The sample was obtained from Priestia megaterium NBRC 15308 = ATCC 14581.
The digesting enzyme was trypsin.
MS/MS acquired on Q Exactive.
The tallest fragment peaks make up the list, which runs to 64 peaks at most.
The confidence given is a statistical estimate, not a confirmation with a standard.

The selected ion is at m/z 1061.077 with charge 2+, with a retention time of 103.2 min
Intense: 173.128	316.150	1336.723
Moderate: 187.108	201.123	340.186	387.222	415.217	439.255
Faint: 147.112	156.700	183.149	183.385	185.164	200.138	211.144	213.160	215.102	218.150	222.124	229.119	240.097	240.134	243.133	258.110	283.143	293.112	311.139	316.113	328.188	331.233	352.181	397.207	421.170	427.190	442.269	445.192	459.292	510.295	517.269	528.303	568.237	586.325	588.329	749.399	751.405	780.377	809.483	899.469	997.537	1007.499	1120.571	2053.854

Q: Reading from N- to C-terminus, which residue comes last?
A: Lysine (K).

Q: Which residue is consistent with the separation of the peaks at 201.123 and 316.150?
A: Between the peaks lies a gap of 115.027, matching aspartate (D), for which the residue mass is 115.027.

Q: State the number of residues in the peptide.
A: It has 18 residues.

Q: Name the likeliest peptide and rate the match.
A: SLDVIEKPLEVFYEQIAK (prob. 0.99)

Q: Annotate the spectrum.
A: 147.112 is y1 | 218.150 is y2 | 331.233 is y3 | 459.292 is y4 | 588.329 is y5 | 751.405 is y6 | 997.537 is y8 | 1336.723 is y11 | 201.123 is b2 | 316.150 is b3 | 415.217 is b4 | 528.303 is b5 | 200.138 is y2-18 | 442.269 is y4-17 | 397.207 is b4-18 | 510.295 is b5-18 | 173.128 is a2 | 387.222 is a4 | 183.149 is int. PL-28 | 185.164 is int. VI-28 | 187.108 is int. DV-28 | 211.144 is int. PL | 213.160 is int. VI | 215.102 is int. DV | 229.119 is int. LD | 240.097 is int. EQ-18 | 243.133 is int. IE | 258.110 is int. EQ | 283.143 is int. FY-28 | 293.112 is int. YE | 311.139 is int. FY | 328.188 is int. LDV | 340.186 is int. PLE | 421.170 is int. YEQ | 439.255 is int. PLEV | 568.237 is int. FYEQ | 586.325 is int. PLEVF

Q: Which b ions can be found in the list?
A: b2, b3, b4 and b5.

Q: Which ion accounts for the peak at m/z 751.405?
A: m/z 751.405 is y6: the last 6 residues (YEQIAK), charge 1+.

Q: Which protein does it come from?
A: Ribonucleoside-diphosphate reductase (BG04_1398, A0A0B6AVP0), residues 118 to 135.